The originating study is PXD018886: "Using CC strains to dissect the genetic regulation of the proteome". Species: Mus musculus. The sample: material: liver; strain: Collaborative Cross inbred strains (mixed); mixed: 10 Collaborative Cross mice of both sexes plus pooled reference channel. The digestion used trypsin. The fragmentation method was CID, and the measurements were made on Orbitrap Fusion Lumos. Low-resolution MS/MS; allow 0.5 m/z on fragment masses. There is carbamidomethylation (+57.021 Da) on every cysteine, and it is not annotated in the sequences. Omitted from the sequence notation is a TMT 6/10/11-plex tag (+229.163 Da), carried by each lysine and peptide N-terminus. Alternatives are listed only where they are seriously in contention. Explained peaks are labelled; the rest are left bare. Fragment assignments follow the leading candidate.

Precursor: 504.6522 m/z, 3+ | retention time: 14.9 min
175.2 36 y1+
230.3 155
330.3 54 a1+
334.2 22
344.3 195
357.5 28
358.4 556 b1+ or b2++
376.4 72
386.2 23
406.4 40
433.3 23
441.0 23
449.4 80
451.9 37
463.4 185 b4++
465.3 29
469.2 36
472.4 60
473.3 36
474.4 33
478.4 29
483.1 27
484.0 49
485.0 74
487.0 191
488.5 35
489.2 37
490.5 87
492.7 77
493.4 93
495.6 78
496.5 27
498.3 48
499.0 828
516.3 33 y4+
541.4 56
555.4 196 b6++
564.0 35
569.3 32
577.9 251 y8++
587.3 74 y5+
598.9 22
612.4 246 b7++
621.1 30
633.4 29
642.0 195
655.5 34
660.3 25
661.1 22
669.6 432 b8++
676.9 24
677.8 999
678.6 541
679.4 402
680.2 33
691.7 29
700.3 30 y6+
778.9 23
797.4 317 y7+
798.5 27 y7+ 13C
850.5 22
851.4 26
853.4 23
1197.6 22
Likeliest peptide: QKPLALNNR (0.99)
Modifications: only the fixed ones
Monoisotopic mass: 1510.9349 Da
Error: -0.1 ppm
Explained intensity: 32%
Protein match: Stimulated by retinoic acid gene 6 protein-like (Stra6l, Q9DBN1)
Observed mass: 1510.935 Da